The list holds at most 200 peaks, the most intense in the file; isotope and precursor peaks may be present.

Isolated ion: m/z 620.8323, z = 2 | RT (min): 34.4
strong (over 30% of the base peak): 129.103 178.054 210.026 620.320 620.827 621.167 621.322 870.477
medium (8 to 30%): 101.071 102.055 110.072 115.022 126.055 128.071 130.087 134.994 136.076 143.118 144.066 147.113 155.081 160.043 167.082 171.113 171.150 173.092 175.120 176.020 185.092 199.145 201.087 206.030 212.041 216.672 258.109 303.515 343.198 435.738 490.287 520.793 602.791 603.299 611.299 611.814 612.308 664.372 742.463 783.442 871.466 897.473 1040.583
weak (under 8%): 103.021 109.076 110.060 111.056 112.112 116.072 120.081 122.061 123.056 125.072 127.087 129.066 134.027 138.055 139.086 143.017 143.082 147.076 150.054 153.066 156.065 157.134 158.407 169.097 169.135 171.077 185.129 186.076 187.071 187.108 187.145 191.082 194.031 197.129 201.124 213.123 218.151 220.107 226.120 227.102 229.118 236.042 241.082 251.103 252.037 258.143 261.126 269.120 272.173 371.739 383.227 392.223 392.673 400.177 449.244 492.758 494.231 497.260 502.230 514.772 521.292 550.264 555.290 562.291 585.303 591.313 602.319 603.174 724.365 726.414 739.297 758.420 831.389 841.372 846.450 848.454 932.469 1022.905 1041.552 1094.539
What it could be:
1) AEGISGHVTLEK	0.99
Theoretical neutral mass: 1239.6459 Da
Cleavages seen: 8 of 11
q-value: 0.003
Protein match: PhoH family protein (KB449_16495, A0ABT6TIB2)
Protein positions: 419-430
Order not fixed by the main ion series: H7-V8, T9-E11
Peak labels:
147.113  y1
490.287  y4
726.414  y6
783.442  y7
392.223  y7++
870.477  y8
435.738  y8++
1040.583  y10
520.793  y10++
585.303  y11++
201.087  b2
258.109  b3
1094.539  b11
129.103  y1-H2O
130.087  y1-NH3
258.143  y2-H2O
173.092  a2
611.814  precursor-H2O++
612.308  precursor-NH3++
102.055  imm. E
110.072  imm. H
521.292  y10++ 13C

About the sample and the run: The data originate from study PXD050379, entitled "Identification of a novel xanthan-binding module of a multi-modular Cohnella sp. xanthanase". Organism: Cohnella sp. Recorded for this sample: strain: 56 VKM B-36720; genome: JAZDQE000000000; material: culture supernatant (secretome); extract: in-gel tryptic digest. The peptides result from digestion with trypsin. Fragmentation was carried out by HCD, with Q Exactive HF as the instrument.